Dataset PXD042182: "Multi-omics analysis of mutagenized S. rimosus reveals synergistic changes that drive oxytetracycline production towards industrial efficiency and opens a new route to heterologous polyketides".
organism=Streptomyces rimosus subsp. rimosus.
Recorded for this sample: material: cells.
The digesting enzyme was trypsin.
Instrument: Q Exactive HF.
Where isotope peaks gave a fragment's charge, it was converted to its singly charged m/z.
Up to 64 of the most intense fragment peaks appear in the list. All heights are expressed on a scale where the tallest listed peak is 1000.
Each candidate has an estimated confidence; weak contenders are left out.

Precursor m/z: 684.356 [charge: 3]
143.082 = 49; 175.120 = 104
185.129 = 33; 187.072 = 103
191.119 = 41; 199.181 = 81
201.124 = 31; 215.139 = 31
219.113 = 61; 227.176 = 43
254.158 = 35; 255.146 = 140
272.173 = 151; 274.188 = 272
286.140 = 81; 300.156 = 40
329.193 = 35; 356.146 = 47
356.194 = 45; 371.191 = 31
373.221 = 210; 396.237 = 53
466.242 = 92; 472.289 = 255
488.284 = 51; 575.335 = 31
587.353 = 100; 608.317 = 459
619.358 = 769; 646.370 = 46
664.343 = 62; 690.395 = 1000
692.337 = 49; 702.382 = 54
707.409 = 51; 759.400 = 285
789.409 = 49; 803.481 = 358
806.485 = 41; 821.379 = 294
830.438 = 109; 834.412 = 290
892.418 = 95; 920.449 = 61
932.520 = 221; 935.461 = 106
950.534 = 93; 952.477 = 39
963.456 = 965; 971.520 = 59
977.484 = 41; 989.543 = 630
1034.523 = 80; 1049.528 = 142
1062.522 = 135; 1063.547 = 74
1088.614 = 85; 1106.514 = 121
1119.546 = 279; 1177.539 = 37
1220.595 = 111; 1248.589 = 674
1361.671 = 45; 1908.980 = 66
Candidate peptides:
#1 AAPRPDPEEVGEIAFVTPR, near certain
Modifications: none
Molecular formula: C91H143N25O29
Bonds covered: 14 of 18
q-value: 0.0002
Taxon: Streptomyces rimosus
Peak assignments:
* 143.08 = b2
* 175.12 = y1
* 185.13 = int(IA)
* 187.07 = int(GE)
* 191.12 = int(AF-CO)
* 201.12 = int(VT)
* 219.11 = int(AF)
* 255.15 = y2-NH3
* 272.17 = y2
* 286.14 = int(EVG)
* 300.16 = int(GEI)
* 356.15 = int(PEE)
* 356.19 = y3-NH3
* 371.19 = int(GEIA)
* 373.22 = y3
* 396.24 = b4
* 466.24 = int(PRPD)
* 472.29 = y4
* 608.32 = b6
* 619.36 = y5
* 690.40 = y6
* 692.34 = int(PRPDPE)
* 803.48 = y7
* 834.41 = b8
* 932.52 = y8
* 935.46 = a9
* 963.46 = b9
* 989.54 = y9
* 1034.52 = a10
* 1062.52 = b10
* 1088.61 = y10
* 1119.55 = b11
* 1220.60 = a12
* 1248.59 = b12
* 1361.67 = b13
* 1908.98 = y17